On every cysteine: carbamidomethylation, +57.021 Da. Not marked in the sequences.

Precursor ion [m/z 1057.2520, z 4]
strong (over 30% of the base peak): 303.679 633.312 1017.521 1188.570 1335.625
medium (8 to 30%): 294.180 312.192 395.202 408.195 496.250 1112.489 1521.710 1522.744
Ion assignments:
- 395.20: y3
- 496.25: y4
- 633.31: y5
- 1017.52: y9
- 1188.57: y11
- 1335.63: y12
- 408.20: b3
- 294.18: internal TPL-H2O
- 312.19: internal TPL
Suggested sequence: MIYFDNAATTPLTSTVINAMTDTMTSVFGNPSSIHTYGR
P(correct): 60%
Close rivals: n/a

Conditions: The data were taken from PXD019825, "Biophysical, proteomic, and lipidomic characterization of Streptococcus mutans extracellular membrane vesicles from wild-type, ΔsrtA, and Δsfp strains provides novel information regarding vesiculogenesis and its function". The sample was sourced from Streptococcus mutans serotype C. Experimental condition: material: cytoplasmic membrane; medium: Terleckyj defined medium; genotype: wild type. Digest: trypsin. Acquisition instrument: Q Exactive HF.